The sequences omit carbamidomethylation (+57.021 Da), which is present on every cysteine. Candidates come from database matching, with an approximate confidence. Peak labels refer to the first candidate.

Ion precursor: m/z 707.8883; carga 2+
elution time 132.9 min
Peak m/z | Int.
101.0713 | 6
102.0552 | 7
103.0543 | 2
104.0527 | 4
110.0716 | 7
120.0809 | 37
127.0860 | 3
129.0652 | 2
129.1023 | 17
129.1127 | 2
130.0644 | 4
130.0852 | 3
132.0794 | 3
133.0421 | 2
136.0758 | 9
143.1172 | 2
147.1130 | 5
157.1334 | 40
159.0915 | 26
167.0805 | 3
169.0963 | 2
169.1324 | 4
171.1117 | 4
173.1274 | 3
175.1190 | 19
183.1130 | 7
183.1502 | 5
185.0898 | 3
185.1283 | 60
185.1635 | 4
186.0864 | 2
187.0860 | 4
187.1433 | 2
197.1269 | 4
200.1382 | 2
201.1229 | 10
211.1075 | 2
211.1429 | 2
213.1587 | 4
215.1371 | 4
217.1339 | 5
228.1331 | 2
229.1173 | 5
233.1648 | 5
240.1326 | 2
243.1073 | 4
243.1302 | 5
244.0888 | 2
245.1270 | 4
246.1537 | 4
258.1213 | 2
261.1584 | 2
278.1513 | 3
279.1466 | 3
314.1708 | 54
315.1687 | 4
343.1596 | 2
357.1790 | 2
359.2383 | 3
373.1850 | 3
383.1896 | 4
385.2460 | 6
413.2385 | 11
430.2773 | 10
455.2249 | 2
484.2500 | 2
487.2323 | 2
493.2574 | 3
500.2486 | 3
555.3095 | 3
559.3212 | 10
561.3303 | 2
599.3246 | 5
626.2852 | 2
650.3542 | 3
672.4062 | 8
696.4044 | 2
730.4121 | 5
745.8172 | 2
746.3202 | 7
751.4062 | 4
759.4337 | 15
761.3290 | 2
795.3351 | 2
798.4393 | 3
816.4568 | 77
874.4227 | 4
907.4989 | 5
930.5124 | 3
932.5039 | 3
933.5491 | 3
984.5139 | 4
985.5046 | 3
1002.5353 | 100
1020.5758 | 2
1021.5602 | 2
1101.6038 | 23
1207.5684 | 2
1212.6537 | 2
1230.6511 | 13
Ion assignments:
175.12	y1
246.15	y2
359.24	y3
430.28	y4
559.32	y5
672.41	y6
759.43	y7
816.46	y8
1002.54	y9
1101.60	y10
1230.65	y11
185.13	b2
314.17	b3
413.24	b4
599.32	b5
985.50	b9
798.44	y8-H2O
984.51	y9-H2O
493.26	y9-NH3++
157.13	a2
385.25	a4
173.13	internal SL-CO
183.11	internal SL-H2O
201.12	internal SL
211.11	internal EV-H2O
229.12	internal EV
102.06	immonium E
129.11	immonium R
159.09	immonium W
Possible sequences:
1. ALEVWGSLEALAR	0.99
Modified residues: none; Elemental formula: C64H103N17O19; Calculated monoisotopic mass: 1413.7616 Da; Mass error: +0.3 ppm; Share of listed intensity explained: 65%; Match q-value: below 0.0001; Organism: Mus musculus; Neutral mass: 1413.762 Da; Residues the ladder does not order: A1-L2

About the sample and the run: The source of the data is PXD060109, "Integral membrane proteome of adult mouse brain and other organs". The sample analysed here came from Mus musculus. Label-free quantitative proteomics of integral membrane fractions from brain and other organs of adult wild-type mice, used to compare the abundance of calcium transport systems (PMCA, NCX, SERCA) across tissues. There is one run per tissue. The sample was digested using trypsin.